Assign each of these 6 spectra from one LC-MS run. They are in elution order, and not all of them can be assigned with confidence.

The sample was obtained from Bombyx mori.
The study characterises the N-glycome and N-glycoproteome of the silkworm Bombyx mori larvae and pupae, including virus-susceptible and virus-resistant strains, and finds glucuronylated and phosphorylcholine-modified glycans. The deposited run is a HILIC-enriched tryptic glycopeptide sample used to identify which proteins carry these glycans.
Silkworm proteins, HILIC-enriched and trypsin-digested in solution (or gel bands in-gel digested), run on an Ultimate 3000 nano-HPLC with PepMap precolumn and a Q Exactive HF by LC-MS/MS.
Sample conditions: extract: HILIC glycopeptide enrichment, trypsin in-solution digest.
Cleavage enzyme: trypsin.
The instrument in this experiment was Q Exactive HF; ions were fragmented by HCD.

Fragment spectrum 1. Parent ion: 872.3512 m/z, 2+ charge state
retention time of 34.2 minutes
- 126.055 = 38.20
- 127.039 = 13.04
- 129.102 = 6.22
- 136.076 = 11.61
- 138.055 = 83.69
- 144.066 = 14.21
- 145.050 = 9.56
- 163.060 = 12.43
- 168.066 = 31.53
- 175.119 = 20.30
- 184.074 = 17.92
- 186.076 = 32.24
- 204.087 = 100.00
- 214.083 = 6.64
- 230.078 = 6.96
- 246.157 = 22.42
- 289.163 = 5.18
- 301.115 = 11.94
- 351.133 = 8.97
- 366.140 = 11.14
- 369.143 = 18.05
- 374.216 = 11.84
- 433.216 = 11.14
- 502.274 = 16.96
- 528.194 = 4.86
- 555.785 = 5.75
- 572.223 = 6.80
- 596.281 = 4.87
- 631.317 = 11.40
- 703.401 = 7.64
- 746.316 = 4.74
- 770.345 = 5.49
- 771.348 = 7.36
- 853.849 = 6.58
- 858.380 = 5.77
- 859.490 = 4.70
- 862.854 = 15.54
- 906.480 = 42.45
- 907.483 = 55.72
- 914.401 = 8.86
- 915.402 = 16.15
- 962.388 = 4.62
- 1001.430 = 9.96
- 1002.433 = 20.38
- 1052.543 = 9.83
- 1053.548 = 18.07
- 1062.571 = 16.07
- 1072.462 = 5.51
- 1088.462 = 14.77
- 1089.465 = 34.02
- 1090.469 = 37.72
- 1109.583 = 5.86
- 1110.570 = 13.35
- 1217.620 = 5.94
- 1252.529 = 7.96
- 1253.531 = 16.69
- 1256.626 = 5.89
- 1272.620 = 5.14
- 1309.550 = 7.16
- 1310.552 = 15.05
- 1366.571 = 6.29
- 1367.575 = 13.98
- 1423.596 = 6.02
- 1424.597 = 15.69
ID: DNAMDKADTC[+47.9847]EQQAR (prob. 40%)
Observed mass: 1742.688 Da
Fragment assignments: 246.16 (y2), 175.12 (y1), 502.27 (y4), 301.12 (b3), 374.22 (y3), 631.32 (y5), 230.08 (b2), 746.32 (b7), 962.39 (b9)

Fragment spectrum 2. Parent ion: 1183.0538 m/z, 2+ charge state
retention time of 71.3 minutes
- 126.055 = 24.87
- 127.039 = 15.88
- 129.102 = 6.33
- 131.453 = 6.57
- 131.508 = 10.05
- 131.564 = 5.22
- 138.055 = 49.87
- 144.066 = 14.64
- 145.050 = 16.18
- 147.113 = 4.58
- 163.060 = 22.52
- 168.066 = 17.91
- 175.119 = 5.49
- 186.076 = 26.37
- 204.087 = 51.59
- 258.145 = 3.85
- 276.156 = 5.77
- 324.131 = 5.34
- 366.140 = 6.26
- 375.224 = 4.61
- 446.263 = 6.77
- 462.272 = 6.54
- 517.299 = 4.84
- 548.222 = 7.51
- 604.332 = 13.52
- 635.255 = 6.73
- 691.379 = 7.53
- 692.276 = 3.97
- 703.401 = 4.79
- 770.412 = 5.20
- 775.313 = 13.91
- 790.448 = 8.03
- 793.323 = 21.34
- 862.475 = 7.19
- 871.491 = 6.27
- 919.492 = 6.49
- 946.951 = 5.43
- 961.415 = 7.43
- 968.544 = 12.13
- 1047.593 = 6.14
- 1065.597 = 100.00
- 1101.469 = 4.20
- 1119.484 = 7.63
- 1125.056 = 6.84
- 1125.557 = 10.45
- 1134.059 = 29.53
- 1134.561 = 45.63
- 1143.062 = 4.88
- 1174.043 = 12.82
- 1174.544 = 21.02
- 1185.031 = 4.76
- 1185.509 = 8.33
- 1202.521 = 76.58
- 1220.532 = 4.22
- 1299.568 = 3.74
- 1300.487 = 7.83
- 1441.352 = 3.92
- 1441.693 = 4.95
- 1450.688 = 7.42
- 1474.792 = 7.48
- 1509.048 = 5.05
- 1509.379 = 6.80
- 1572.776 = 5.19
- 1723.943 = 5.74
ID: HADSHSGTPASAT[+79.9663]PPPAVSAAVEK (prob. 95%)
Calculated monoisotopic mass: 2364.0747 Da | Observed mass: 2364.093 Da | Stretches of unproven order: H1-D3, S4-H5, P9-A10, S11-A12, P16-A17
Fragment assignments: 1065.60 (y11), 1202.52 (b13-98), 1134.56 (p-98^2 M+1), 1134.06 (p-98^2), 793.32 (b8), 1174.54 (p-17^2), 775.31 (b8-18), 604.33 (y6), 1174.04 (p-18^2), 968.54 (y10), 1119.48 (b12), 548.22 (b5), 1474.79 (y16-98), 961.42 (b10), 446.26 (y4), 635.26 (b6), 462.27 (internal PPPAV), 129.10 (y1-18), 871.49 (y9), 1047.59 (y11-18), 276.16 (y2), 946.95 (b21-98^2), 324.13 (b3), 1572.78 (y16), 517.30 (y5), 703.40 (y7), 375.22 (y3), 147.11 (y1), 1101.47 (b12-18), 692.28 (b7), 258.15 (y2-18), 1299.57 (b14-98)

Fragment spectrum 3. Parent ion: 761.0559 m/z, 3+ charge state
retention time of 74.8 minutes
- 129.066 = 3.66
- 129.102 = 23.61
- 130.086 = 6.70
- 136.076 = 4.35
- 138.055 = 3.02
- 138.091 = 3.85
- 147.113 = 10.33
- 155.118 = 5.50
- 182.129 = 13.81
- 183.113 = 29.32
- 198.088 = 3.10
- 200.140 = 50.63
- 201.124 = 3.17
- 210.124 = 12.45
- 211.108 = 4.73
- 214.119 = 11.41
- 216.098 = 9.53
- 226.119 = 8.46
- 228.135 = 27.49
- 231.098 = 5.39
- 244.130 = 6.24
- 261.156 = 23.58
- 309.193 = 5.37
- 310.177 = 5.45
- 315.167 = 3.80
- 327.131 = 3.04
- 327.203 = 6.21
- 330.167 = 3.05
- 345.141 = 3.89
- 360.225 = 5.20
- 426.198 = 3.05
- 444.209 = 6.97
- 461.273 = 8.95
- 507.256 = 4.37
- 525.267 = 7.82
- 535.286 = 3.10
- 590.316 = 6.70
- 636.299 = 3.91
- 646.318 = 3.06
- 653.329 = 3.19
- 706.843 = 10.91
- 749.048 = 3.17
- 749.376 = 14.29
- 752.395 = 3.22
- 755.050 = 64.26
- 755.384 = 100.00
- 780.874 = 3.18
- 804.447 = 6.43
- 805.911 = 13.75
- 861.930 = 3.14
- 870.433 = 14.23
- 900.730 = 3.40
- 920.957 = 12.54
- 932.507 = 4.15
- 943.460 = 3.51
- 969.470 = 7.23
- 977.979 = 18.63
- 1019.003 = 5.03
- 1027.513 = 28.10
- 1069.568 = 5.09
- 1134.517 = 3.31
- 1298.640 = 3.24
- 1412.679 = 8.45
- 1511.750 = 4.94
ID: NLVEDKSLTM[+15.9949]TTQTIETVNK (prob. 90%)
Calculated monoisotopic mass: 2280.1519 Da | Observed mass: 2280.146 Da | Stretches of unproven order: N1-L2, E4-T12, T14-I15
Fragment assignments: 755.38 (p-17^3), 755.05 (p-18^3), 200.14 (a2), 183.11 (internal SL-18), 1027.51 (y18^2), 228.14 (b2), 129.10 (y1-18), 261.16 (y2), 977.98 (y17^2), 210.12 (b2-18), 214.12 (internal VN), 147.11 (y1), 461.27 (y4), 969.47 (y17-17^2), 444.21 (internal ETVN), 590.32 (y5), 130.09 (y1-17), 804.45 (y7), 244.13 (y2-17), 327.20 (b3), 310.18 (b3-17), 231.10 (internal ET), 309.19 (b3-18), 360.23 (y3), 1019.00 (y18-17^2), 211.11 (b2-17), 932.51 (y8), 315.17 (internal TVN), 201.12 (internal SL), 330.17 (internal ETV)

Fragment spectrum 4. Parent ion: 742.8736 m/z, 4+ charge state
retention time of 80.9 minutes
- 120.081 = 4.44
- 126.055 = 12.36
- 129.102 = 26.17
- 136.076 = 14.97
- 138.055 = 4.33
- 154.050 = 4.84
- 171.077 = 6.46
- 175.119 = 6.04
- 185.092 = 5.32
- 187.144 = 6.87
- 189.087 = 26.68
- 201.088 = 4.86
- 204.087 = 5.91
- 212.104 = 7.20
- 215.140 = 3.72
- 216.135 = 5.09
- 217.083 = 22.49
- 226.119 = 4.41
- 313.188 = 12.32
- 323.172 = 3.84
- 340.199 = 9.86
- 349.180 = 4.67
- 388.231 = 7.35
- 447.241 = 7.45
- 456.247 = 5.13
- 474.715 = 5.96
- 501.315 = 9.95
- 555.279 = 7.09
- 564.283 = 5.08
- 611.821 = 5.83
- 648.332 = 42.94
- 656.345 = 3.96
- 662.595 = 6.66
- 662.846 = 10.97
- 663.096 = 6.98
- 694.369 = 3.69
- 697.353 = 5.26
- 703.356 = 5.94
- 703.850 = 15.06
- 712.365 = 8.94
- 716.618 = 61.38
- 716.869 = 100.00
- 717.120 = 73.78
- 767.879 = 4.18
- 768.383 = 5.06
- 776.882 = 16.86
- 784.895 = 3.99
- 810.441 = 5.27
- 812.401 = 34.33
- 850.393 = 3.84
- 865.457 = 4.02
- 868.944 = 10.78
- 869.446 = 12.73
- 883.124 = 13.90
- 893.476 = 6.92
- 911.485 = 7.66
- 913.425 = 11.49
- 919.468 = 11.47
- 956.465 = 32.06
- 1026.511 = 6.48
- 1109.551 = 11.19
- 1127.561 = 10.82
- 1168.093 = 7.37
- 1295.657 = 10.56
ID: none found
Observed mass: 2967.465 Da

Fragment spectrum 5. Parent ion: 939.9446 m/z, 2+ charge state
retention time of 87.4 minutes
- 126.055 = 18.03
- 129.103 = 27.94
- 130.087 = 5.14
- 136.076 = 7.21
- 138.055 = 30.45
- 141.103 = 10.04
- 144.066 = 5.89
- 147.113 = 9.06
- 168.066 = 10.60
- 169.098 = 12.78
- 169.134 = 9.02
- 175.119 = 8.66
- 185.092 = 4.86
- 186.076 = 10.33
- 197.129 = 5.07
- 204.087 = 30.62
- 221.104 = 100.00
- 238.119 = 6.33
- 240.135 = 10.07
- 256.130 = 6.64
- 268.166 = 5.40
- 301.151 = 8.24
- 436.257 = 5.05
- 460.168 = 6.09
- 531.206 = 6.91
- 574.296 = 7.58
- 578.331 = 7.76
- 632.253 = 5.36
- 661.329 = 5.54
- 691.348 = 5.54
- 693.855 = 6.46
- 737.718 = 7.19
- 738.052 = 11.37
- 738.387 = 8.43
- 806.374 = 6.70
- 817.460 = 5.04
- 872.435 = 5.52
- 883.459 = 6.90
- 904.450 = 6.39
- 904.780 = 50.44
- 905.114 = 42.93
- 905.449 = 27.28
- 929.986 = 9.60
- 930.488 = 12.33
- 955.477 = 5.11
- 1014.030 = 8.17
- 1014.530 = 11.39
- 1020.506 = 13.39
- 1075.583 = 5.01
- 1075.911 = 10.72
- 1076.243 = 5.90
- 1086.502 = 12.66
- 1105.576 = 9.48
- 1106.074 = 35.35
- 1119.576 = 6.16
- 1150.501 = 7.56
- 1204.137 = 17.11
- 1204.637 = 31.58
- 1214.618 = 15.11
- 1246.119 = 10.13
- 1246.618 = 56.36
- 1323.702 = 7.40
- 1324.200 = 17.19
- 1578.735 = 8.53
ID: [+57.0215]-DKTDDQVTIDC[+57.0215]AEAIK (prob. 20%); or DK[+57.0215]TDDQVTIDC[+57.0215]AEAIK (prob. 10%); or D[+57.0215]KTDDQVTIDC[+57.0215]AEAIK (prob. 10%)
The fragments leave the site open.
Observed mass: 1877.875 Da
Fragment assignments, taking the likeliest candidate: 129.10 (y1-18), 1020.51 (y9), 147.11 (y1), 1578.74 (y14), 301.15 (b2), 806.37 (y7), 1119.58 (y10), 691.35 (y6), 632.25 (b5), 130.09 (y1-17)

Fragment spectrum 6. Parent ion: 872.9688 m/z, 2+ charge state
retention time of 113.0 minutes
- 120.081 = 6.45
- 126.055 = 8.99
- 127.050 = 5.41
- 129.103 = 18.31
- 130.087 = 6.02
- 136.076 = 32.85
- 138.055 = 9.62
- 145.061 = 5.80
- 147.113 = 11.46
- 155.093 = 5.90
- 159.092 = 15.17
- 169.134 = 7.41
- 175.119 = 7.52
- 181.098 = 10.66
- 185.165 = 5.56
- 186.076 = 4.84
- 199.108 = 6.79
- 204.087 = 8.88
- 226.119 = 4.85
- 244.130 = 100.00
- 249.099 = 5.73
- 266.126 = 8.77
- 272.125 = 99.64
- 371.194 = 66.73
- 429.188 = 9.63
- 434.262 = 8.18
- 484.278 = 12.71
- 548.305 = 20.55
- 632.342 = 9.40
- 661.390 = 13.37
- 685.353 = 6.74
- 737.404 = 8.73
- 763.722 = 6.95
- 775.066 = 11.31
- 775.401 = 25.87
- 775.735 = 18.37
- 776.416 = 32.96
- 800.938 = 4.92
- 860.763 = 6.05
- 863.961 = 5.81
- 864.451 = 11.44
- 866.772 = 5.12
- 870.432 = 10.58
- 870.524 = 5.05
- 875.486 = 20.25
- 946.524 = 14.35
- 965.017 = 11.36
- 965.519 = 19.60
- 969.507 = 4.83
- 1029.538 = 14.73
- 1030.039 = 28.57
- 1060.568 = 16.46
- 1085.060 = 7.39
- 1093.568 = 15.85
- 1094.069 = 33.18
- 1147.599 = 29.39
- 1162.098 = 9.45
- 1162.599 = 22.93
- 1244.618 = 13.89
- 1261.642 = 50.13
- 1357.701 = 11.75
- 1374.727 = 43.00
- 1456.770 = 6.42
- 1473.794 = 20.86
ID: [+57.0215]-DVVLNSNAVDINSSIK (prob. 70%)
Observed mass: 1743.923 Da
Fragment assignments: 244.13 (a2), 272.13 (b2), 371.19 (b3), 1261.64 (y12), 1374.73 (y13), 776.42 (y7), 1147.60 (y11), 1473.79 (y14), 548.31 (y5), 875.49 (y8), 129.10 (y1-18), 1060.57 (y10), 946.52 (y9), 1244.62 (y12-17), 661.39 (y6), 484.28 (b4), 1357.70 (y13-17), 147.11 (y1), 864.45 (p-17^2), 870.43 (b8), 737.40 (y14^2), 434.26 (y4), 685.35 (b6), 1456.77 (y14-17), 130.09 (y1-17), 863.96 (p-18^2), 145.06 (a1), 969.51 (b9)